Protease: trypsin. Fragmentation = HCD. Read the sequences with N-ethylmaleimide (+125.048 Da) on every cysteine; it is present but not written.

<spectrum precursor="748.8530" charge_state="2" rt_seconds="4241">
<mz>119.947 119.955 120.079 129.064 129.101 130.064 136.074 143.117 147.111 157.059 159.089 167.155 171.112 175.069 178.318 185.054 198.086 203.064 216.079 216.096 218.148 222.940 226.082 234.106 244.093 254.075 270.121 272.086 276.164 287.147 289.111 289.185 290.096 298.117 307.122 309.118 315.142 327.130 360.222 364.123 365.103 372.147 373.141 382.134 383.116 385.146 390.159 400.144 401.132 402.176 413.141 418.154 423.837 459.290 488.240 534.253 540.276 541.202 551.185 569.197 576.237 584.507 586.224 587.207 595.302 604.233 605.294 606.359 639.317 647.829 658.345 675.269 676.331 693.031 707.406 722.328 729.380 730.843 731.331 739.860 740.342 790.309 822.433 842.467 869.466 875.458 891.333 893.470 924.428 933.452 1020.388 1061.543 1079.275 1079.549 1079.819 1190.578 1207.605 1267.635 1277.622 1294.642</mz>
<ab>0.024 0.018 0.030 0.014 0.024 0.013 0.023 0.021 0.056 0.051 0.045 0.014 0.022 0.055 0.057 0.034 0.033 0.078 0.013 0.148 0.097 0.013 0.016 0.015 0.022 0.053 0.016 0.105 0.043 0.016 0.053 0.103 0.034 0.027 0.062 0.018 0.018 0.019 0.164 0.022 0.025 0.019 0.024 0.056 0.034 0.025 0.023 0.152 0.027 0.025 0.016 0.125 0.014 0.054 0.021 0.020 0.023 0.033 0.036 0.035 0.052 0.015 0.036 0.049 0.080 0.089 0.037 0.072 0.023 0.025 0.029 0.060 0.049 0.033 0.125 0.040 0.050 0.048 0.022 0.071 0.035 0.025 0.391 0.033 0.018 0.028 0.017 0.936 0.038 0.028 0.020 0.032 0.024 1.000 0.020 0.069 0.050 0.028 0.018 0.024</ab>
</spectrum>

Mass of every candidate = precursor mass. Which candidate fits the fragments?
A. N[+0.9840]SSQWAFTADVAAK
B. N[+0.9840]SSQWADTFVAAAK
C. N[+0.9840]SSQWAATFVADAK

Selected: B, N[+0.9840]SSQWADTFVAAAK.

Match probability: 0.99
Peak labels: y1+ +K = 147.111, y2+ +A = 218.148, y3+ +A = 289.185, y4+ +A = 360.222, y5+ +V = 459.290, y6+ +F = 606.359, y7+ +T = 707.406, y8+ +D = 822.433, y9+ +A = 893.470, y10+ +W = 1079.549, y10++ = 540.276, y11+ +Q = 1207.605, y12+ +S = 1294.642, y12++ = 647.829, b2+ +N[+0.9840]S = 203.064, b3+ +S = 290.096, b4+ +Q = 418.154, b5+ +W = 604.233, b6+ +A = 675.269, b7+ +D = 790.309, b8+ +T = 891.333, y1-H2O+ = 129.101, y9-H2O+ = 875.458, y10-H2O+ = 1061.543, y11-NH3+ = 1190.578, y11-H2O++ = 595.302, y12-NH3+ = 1277.622, y12-NH3++ = 639.317, b2-H2O+ = 185.054, b3-H2O+ = 272.086, b4-H2O+ = 400.144, b4-NH3+ = 401.132, b5-H2O+ = 586.224, b5-NH3+ = 587.207, b9-H2O+ = 1020.388, a2+ = 175.069, a4+ = 390.159, a5+ = 576.237, prec-NH3++ = 740.342, VA-CO internal = 143.117, VA internal = 171.112, SQ-H2O internal = 198.086, SQ internal = 216.096, QW-CO internal = 287.147, QW internal = 315.142, SQW internal = 402.176, imm. F = 120.079, imm. W = 159.089